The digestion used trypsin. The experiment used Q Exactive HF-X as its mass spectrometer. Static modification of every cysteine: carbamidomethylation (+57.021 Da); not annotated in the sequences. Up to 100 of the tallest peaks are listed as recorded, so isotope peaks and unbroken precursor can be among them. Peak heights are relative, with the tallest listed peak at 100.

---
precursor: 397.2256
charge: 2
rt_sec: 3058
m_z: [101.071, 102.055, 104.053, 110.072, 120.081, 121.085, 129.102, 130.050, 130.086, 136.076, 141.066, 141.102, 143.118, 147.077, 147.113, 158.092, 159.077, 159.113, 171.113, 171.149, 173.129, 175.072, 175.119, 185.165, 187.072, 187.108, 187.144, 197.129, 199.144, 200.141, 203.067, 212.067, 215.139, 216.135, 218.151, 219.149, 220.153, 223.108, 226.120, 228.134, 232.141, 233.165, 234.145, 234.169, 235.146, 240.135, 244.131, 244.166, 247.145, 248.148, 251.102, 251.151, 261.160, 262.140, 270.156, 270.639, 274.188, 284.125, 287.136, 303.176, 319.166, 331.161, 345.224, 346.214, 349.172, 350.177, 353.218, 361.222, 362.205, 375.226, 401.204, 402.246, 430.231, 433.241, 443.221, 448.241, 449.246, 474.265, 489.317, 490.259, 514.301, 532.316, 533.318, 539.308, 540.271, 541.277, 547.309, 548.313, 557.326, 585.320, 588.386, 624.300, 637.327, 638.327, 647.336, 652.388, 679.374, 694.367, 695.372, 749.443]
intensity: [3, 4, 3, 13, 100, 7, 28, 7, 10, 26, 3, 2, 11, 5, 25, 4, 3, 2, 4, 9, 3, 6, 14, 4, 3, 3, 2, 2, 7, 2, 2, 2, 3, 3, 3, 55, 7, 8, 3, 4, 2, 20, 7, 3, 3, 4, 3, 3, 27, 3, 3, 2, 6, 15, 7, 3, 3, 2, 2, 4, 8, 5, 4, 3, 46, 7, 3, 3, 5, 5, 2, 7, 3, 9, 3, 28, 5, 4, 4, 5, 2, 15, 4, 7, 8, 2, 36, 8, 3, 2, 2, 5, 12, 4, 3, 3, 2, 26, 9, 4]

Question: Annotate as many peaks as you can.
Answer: F immonium 120.081, F immonium isotope 121.085, y1-H2O 129.102, y1-NH3 130.086, y1 147.113, int. VS-CO 159.113, int. VV-CO 171.149, int. SD-CO 175.072, int. VS 187.108, int. VV 199.144, int. SD 203.067, a2 219.149, a2 isotope 220.153, y2-H2O 244.131, b2 247.145, b2 isotope 248.148, y2 262.140, y3-H2O 331.161, b3 346.214, y3 349.172, y3 isotope 350.177, int. VVSD 401.204, y4-H2O 430.231, int. FVVS 433.241, y4 448.241, y4 isotope 449.246, b5-H2O 514.301, b5 532.316, b5 isotope 533.318, y5 547.309, y5 isotope 548.313, b6 647.336

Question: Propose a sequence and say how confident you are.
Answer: {"VFVVSDK": 0.99}
Probable second peptide in the scan: NNITPLHVAGR (3+), giving y1 175.119, y2 232.141, y3 303.176, y4 402.246, y5 539.308, y6 652.388, y7 749.443